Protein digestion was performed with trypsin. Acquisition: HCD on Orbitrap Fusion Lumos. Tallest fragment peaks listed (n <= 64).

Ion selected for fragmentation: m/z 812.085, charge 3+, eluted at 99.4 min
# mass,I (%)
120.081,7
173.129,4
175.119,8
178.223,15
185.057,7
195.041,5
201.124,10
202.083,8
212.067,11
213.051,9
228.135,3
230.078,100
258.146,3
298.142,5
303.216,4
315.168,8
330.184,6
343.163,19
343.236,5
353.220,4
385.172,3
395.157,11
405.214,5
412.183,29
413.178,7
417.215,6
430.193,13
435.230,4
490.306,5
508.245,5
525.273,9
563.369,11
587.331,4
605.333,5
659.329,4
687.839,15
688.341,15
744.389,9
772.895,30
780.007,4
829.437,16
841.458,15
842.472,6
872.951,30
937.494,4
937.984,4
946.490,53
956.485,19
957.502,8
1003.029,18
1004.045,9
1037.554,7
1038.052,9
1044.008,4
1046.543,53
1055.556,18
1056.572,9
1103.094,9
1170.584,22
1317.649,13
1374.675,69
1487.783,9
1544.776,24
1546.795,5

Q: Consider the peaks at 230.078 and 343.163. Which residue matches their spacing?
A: Gap of 113.085 observed, consistent with residue mass 113.084 for leucine or isoleucine (L/I).

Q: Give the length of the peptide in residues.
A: 21 residues long.

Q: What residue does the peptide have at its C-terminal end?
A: That is arginine (R).

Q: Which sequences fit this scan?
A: DNISLFSLGIGFDVDYDFLKR
Conf.: very strong

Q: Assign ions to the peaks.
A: y1 at 175.119; y2 at 303.216; y4 at 563.369; y6 at 841.458; y7 at 956.485; y8 at 1055.556; y9 at 1170.584; y10 at 1317.649; y10^2 at 659.329; y11 at 1374.675; y11^2 at 687.839; y12^2 at 744.389; y13 at 1544.776; y13^2 at 772.895; y14^2 at 829.437; y15^2 at 872.951; y16^2 at 946.490; y17^2 at 1003.029; y18^2 at 1046.543; y19^2 at 1103.094; b2 at 230.078; b3 at 343.163; b4 at 430.193; y8-H2O at 1037.554; b2-H2O at 212.067; b2-NH3 at 213.051; b4-H2O at 412.183; b5-H2O at 525.273; a2 at 202.083; a3 at 315.168; int. IS-CO at 173.129; int. IS at 201.124; int. NI at 228.135; int. SLG at 258.146; int. FSLG at 405.214; immonium F at 120.081; y11^2 13C at 688.341